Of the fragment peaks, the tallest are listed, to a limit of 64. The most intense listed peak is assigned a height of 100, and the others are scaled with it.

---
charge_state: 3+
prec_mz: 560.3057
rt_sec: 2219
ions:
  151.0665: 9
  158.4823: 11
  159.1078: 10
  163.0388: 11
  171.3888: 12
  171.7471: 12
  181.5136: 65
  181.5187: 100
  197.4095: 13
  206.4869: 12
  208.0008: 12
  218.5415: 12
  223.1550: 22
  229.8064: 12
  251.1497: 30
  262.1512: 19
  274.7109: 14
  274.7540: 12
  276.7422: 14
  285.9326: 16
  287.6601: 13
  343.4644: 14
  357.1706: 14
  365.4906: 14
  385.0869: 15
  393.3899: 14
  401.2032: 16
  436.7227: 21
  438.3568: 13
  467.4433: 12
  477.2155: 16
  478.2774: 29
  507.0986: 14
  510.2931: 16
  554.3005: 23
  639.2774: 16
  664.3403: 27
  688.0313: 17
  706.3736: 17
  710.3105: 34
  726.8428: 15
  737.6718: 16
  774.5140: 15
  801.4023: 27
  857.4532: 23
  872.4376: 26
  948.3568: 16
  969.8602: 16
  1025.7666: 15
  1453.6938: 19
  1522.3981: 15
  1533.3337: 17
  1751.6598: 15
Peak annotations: 223.1550: a2 | 251.1497: b2 | 401.2032: y7(2+) | 436.7227: y8(2+) | 478.2774: y4 | 554.3005: precursor-18(3+) | 664.3403: y6 | 706.3736: y13-17(2+) | 801.4023: y7 | 872.4376: y8
Peptide matches:
1) HLQLTLTAHADGFVR	probable, 90%
Chemical formula: C75H119N23O21 | Error: +0.1 ppm | Cleavages seen: 5 of 14 | Species: Chlamydomonas reinhardtii | Observed mass: 1677.895 Da | Stretches of unproven order: H1-L2, Q3-T7, A10-D11, G12-R15

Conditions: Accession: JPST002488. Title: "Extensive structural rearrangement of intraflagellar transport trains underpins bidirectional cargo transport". Organism(s): Chlamydomonas reinhardtii. Protein digestion was performed with trypsin. Acquisition was done on Orbitrap Eclipse.